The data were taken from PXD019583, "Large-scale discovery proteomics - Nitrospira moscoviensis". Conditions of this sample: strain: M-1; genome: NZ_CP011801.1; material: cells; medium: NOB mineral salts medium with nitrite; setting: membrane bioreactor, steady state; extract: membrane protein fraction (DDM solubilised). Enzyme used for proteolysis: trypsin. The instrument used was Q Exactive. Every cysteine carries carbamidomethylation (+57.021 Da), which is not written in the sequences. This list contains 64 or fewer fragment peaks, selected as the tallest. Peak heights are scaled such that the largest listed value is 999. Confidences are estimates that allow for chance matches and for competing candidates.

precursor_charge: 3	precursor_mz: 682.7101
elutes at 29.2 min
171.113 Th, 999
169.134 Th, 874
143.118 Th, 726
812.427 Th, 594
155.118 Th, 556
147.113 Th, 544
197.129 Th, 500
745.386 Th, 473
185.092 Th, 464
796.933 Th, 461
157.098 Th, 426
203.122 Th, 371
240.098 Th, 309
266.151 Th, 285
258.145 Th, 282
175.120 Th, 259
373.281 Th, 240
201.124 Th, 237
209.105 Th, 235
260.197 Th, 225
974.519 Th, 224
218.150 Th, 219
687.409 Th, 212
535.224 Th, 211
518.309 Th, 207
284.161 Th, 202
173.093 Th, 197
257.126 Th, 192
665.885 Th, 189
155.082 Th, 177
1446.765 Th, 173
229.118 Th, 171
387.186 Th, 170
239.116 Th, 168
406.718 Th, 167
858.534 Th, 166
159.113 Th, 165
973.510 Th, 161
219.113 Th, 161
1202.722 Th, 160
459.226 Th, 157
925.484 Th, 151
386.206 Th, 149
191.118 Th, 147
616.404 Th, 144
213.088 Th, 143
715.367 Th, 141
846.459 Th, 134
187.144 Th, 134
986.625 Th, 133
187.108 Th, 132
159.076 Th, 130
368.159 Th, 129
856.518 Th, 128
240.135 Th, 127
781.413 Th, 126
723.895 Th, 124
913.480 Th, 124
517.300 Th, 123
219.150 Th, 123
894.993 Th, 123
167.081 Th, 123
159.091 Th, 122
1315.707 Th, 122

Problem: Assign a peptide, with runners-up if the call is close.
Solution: VASPVFDGASEKEIKDLLK
Posterior probability: 0.99

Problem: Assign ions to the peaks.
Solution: {"y1": 147.113, "y2": 260.197, "y3": 373.281, "y3^2+": 187.144, "y5": 616.404, "y7": 858.534, "y8": 986.625, "y12^2+": 665.885, "y14^2+": 796.933, "y15^2+": 846.459, "y16^2+": 894.993, "b2": 171.113, "b3": 258.145, "b3-H2O": 240.135, "a2": 143.118, "int SPV-H2O": 266.151, "int SPV": 284.161, "int EKE": 387.186, "int PVFD": 459.226}